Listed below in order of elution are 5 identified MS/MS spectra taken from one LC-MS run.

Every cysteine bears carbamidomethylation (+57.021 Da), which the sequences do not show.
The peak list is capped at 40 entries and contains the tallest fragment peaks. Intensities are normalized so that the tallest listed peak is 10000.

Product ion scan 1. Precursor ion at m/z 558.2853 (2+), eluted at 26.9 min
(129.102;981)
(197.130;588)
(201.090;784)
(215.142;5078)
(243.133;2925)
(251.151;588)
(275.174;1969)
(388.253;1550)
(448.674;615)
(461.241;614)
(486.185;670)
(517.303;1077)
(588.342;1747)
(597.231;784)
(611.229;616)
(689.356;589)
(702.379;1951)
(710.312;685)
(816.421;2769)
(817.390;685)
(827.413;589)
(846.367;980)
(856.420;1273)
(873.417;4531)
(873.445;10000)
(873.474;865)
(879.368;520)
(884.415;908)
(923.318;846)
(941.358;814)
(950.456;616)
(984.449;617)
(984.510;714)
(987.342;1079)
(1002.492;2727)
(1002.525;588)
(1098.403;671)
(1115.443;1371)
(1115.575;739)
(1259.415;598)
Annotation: y1-H2O 129.102, a2 215.142, b2 243.133, y3 275.174, y4 388.253, y5 517.303, y6 588.342, y7 702.379, b7-H2O 710.312, y8 816.421, y9-NH3 856.420, y9 873.445, y10 1002.492, prec 1115.575
Peptide call: LEGNNAELGAK, very high

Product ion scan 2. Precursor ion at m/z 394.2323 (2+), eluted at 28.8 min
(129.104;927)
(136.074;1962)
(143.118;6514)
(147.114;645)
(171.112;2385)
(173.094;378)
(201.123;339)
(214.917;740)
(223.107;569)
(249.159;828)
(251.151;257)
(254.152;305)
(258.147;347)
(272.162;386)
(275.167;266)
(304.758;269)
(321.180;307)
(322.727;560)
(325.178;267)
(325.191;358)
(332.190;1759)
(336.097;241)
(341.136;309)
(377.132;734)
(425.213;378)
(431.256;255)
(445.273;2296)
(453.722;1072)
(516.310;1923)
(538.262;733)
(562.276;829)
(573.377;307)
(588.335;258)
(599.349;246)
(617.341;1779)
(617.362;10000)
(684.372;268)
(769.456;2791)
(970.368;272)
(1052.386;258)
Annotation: a2 143.118, y1 147.114, b2 171.112, b3-H2O 254.152, y2-NH3 258.147, b3 272.162, y2 275.167, b4-H2O 325.191, y3 332.190, y4 445.273, y5 516.310, y6-H2O 599.349, y6 617.362
Peptide call: GLTALGQK, very high

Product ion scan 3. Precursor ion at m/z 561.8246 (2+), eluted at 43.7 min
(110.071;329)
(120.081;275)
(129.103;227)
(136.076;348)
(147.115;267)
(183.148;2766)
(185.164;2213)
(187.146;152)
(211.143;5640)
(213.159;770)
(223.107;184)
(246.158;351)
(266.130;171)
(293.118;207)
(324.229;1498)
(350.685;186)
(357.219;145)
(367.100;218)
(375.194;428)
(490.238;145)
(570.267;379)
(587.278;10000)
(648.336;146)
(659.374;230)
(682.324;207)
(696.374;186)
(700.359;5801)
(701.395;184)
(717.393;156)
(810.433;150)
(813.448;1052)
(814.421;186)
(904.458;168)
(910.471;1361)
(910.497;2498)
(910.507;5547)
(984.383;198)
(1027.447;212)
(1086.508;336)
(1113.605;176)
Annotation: PI-CO internal 183.148, a2 185.164, PI internal 211.143, b2 213.159, y2 246.158, PII internal 324.229, y6 2+ 350.685, y3 375.194, y5 587.278, y6 700.359, y7 813.448, y8 910.497
Peptide call: IVPIIPDEAR, very high

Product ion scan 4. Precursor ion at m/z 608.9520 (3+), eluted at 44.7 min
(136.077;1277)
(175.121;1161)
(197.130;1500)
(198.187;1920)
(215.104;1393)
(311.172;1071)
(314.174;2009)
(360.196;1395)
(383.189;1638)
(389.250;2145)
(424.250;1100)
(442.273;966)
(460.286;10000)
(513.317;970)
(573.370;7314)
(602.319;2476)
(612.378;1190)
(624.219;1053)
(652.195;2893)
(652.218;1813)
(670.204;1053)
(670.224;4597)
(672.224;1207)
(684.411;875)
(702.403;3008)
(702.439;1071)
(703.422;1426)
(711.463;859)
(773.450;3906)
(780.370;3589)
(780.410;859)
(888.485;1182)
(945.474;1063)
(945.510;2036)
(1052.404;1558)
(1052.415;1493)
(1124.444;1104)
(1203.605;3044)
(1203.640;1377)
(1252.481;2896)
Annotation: y1 175.121, y3 389.250, y4-H2O 442.273, y4 460.286, y5 573.370, b6-H2O 652.218, b6 670.224, y6-H2O 684.411, y6 702.403, y7 773.450, y8 888.485, y9 945.510, b10 1052.415, b12 1252.481
Peptide call: EDCHGAPLGDAEIALTR, very high

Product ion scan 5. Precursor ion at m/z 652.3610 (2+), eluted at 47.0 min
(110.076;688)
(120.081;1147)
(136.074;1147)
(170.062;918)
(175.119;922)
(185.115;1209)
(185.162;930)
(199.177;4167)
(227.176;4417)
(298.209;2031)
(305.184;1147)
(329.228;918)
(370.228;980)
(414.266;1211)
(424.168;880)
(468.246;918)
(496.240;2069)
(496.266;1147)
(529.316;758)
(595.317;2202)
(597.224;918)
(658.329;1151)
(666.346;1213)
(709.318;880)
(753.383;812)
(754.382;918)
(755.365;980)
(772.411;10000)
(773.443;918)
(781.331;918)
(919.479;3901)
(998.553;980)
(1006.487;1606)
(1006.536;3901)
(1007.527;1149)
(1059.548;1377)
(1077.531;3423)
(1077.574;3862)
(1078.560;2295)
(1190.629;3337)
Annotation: immonium F 120.081, a2 199.177, b2 227.176, b3 298.209, y3 305.184, PEQL internal 468.246, y6-NH3 658.329, y7 772.411, y8 919.479, y9 1006.536, y10-H2O 1059.548, y10 1077.574, y11 1190.629
Peptide call: ILASFPEQLGTK, very high

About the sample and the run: The protease used was trypsin. Which instrument? Orbitrap Fusion.